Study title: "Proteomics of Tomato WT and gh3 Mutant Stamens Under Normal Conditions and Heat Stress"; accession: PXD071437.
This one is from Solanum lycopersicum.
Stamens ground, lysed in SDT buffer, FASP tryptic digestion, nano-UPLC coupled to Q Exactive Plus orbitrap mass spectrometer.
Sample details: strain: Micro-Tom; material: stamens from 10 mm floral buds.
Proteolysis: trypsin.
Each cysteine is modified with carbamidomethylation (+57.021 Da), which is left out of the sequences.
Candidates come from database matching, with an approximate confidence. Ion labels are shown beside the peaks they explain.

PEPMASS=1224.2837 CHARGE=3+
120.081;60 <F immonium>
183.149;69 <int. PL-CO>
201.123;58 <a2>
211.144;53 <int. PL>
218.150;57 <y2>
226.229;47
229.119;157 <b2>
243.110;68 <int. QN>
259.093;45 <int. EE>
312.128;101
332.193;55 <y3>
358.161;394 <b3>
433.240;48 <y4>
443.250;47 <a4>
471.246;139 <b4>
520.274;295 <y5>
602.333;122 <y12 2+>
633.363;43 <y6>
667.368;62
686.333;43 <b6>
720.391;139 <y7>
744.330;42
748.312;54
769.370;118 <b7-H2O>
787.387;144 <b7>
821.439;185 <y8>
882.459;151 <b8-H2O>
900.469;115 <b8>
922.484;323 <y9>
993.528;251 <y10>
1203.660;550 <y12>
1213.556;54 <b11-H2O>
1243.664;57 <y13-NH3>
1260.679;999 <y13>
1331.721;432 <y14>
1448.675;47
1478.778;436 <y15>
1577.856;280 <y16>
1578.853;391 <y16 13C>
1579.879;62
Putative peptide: VEEISQTIDSESFTVQNSVVFAGPLATTSISTNAK
Conf.: very strong
Next best: none in contention
Mods: none | Chemical formula: C159H256N40O59 | Error: +0.9 ppm | Explained intensity: 94% | Protein match: Plastid lipid associated protein CHRC (ChrC, Q0ZPA3) | Protein positions: 178-212 | Observed mass: 3669.829 Da